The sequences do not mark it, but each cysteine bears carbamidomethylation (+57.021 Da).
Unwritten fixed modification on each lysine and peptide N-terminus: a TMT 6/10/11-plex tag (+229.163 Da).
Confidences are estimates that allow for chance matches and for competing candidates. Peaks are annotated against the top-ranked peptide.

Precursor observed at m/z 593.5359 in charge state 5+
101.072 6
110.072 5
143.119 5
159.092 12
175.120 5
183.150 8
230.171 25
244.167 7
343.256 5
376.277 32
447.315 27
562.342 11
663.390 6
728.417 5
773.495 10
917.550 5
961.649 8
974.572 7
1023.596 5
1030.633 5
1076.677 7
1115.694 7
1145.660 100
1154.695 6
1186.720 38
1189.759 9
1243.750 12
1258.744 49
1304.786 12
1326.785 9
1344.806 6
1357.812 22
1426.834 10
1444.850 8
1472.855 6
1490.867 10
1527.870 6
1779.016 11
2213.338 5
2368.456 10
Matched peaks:
230.171 → intact tag
376.277 → y1
447.315 → y2
562.342 → y3
663.390 → y4
773.495 → b3
917.550 → b5
974.572 → y7
1030.633 → b6
1145.660 → b7
1258.744 → b8
1357.812 → b9
1426.834 → b10-18
1444.850 → b10
1527.870 → b11-18
Leading candidate: KADGSLDLVSTSNAATPLTTDAK (prob. 0.99)
Modified residues: only the fixed ones
Error: -0.0 ppm
Bond coverage: 12 of 22
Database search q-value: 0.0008
Source protein: Superoxide dismutase (sodA, Q0KE13)
Species: Cupriavidus necator
Observed mass: 2962.643 Da
Order not shown by the fragments: K1-D3, G4-S5, T11-T16, P17-T19

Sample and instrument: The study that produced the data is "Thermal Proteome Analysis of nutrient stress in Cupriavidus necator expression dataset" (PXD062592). Sample species: Cupriavidus necator H16. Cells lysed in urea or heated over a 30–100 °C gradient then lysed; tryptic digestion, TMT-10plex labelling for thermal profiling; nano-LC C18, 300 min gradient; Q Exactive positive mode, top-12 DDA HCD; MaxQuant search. Conditions of this sample: strain: H16; material: cells. Proteins were digested with trypsin. The data come from Q Exactive. Fragment m/z values are singly charged equivalents where a charge could be assigned, and as recorded otherwise.